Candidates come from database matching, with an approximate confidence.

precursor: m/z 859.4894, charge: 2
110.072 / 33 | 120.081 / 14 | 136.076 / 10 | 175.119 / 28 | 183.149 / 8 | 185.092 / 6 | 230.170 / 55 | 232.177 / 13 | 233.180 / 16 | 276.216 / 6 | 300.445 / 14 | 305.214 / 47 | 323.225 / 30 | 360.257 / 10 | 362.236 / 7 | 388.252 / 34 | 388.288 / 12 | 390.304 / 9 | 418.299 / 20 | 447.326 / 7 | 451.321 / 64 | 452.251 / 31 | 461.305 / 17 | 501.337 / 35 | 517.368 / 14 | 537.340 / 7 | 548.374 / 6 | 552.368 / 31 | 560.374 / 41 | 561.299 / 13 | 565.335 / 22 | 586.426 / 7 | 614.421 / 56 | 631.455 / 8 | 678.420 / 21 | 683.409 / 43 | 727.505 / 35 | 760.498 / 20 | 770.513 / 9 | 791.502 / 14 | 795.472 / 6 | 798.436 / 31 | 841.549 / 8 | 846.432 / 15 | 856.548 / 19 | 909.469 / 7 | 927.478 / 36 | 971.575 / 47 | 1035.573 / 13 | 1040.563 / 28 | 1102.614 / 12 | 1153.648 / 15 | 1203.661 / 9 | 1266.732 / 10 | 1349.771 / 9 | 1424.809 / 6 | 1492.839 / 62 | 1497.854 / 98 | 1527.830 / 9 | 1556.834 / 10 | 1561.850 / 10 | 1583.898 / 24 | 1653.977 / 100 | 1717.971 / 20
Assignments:
ion	m/z
whole tag	305.214
y1	451.321
b1	452.251
b2-CH4SO	501.337
a2	537.340
y2	552.368
b2	565.335
b3-CH4SO	614.421
b3	678.420
y3	683.409
b4-CH4SO	727.505
b4	791.502
y4	798.436
b5-CH4SO	856.548
y5-H2O	909.469
y5	927.478
b6-CH4SO	971.575
b6	1035.573
y6	1040.563
b7-CH4SO	1102.614
y7	1153.648
b8-CH4SO	1203.661
y8	1266.732
prec	1717.971
Top hit: (+304.21)-M(+15.99)LLIEDMTK(+304.21) (confidence 99%)
Molecular formula: C63[13C]14H134N12[15N]4O22S2
Calculated monoisotopic mass: 1716.9651 Da
Precursor mass error: -0.5 ppm
Cleavages seen: 8 of 8
Source protein: Titin (TTN, Q8WZ42)
Species: Homo sapiens
Cleavage: one end was not made by the enzyme

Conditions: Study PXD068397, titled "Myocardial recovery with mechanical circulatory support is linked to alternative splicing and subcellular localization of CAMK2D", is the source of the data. The specimen is from Homo sapiens. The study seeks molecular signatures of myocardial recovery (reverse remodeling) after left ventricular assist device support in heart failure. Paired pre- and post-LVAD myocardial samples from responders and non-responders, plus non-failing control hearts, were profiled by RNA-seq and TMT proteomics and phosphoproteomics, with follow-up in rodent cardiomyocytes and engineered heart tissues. For digestion, trypsin was used. The instrument in this experiment was Q Exactive HF-X. Where isotope peaks gave a fragment's charge, it was converted to its singly charged m/z.